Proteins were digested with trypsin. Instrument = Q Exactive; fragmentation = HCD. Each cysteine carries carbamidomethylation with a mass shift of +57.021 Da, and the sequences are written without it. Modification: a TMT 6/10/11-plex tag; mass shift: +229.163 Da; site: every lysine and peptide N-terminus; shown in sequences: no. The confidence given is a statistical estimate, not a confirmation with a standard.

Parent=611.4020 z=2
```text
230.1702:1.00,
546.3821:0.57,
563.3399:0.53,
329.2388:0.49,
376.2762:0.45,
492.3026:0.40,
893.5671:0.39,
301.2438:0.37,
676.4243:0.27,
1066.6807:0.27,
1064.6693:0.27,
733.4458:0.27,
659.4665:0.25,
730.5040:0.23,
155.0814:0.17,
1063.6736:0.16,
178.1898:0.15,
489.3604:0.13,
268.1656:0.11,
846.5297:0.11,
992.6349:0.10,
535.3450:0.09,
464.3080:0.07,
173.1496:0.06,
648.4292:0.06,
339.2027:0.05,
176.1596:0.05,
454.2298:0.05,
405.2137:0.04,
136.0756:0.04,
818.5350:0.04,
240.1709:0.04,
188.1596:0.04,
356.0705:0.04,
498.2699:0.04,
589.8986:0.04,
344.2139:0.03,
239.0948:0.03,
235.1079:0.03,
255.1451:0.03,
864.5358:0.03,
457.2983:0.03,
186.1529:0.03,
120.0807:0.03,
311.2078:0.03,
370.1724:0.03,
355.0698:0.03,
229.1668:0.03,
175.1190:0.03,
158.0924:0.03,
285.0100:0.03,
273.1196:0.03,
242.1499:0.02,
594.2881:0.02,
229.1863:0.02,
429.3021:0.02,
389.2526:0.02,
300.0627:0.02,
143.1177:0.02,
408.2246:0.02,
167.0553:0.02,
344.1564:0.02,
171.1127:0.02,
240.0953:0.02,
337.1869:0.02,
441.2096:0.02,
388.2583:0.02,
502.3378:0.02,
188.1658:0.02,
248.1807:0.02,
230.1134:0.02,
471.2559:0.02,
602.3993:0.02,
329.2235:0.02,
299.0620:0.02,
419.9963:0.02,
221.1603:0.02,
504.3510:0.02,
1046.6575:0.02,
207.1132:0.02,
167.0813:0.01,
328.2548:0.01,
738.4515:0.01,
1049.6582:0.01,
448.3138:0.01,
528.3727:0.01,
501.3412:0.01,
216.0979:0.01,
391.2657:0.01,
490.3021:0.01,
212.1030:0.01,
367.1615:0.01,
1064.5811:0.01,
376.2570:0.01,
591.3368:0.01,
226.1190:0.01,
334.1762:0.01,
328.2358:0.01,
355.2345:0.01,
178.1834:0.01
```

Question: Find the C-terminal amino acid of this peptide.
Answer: Residue: lysine (K).

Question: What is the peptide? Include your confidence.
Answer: VYAIGIK (confidence 0.99)

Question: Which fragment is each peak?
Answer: [(230.17, "intact tag"), (546.38, "y3"), (563.34, "b3"), (329.24, "b1"), (376.28, "y1"), (492.30, "b2"), (893.57, "y6"), (301.24, "a1"), (676.42, "b4"), (733.45, "b5"), (659.47, "y4"), (730.50, "y5"), (489.36, "y2"), (846.53, "b6"), (535.35, "a3"), (464.31, "a2"), (648.43, "a4"), (405.21, "internal-YAIG"), (136.08, "imm. Y"), (818.54, "a6"), (235.11, "internal-YA"), (242.15, "internal-AIG"), (143.12, "internal-IG-CO"), (171.11, "internal-IG"), (602.40, "prec-H2O++"), (207.11, "internal-YA-CO"), (528.37, "y3-H2O"), (355.23, "internal-AIGI")]

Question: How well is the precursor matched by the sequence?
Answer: The mass error is -0.3 ppm, as the calculated m/z is 611.4022.